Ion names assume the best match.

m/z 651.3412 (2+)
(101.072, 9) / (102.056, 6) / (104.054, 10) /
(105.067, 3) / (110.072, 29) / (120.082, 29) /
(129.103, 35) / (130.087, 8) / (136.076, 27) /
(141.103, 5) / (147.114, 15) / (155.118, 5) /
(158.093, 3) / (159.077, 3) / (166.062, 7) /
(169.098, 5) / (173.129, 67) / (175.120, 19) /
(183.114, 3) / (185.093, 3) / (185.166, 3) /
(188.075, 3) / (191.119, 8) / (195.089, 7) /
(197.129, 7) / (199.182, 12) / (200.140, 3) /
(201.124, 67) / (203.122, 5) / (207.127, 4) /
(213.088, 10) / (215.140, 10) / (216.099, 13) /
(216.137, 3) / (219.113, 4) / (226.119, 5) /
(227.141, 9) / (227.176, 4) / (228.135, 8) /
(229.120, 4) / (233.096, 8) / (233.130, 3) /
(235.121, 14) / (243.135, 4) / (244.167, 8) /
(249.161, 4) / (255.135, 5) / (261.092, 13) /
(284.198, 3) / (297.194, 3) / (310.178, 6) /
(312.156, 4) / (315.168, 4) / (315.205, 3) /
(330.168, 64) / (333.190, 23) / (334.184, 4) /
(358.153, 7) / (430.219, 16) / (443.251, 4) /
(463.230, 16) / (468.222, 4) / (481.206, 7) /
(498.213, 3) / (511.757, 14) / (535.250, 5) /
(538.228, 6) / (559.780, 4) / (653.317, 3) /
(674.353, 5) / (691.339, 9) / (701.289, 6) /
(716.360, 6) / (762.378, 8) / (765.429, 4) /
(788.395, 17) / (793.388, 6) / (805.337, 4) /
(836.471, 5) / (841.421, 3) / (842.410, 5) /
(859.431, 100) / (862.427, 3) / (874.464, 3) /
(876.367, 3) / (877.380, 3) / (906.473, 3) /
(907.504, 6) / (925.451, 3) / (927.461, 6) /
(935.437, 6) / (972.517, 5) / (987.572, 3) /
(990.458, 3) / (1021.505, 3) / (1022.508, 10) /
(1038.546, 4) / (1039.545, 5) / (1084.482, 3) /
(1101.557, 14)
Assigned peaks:
175.120 y1 +R
333.190 y3 +GT
535.250 y5 +SD
691.339 y7 +GV
762.378 y8 +A
859.431 y9 +P
430.219 y9^2
972.517 y10 +I
1101.557 y11 +E
201.124 b2 +TV
330.168 b3 +E
443.251 b4 +I
158.093 y1-NH3
841.421 y9-H2O
842.410 y9-NH3
183.114 b2-H2O
312.156 b3-H2O
173.129 a2
141.103 internal PA-CO
159.077 internal GT
169.098 internal PA
215.140 internal EI-CO
226.119 internal PAG
228.135 internal AGV
229.120 internal VE
243.135 internal EI
315.168 internal AGVS
102.056 imm. E
Interpretation: TVEIPAGVSDGTR (99%)
Modified residues: none; Calculated monoisotopic mass: 1300.6623 Da; Precursor mass error: +4.3 ppm; Bond coverage: 8 of 12; Protein: DnaJ homolog 1, mitochondrial (MDJ1, A0A1D8PNQ8); Order not fixed by the main ion series: T1-V2, G7-V8, S9-D10, G11-T12
Probable co-eluting peptide: LLYGHLDDPHNQEIER, charge 3, m/z 650.33; its peaks: b2 227.176, y5 674.353, y6 788.395, y7 925.451, b8 927.461, y8 1022.508

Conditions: Source species: Candida albicans. Experimental condition: material: isolated mitochondria; extract: FASP trypsin digest. Protein cleavage by trypsin. The fragmentation method was HCD, and the measurements were made on LTQ Orbitrap Elite.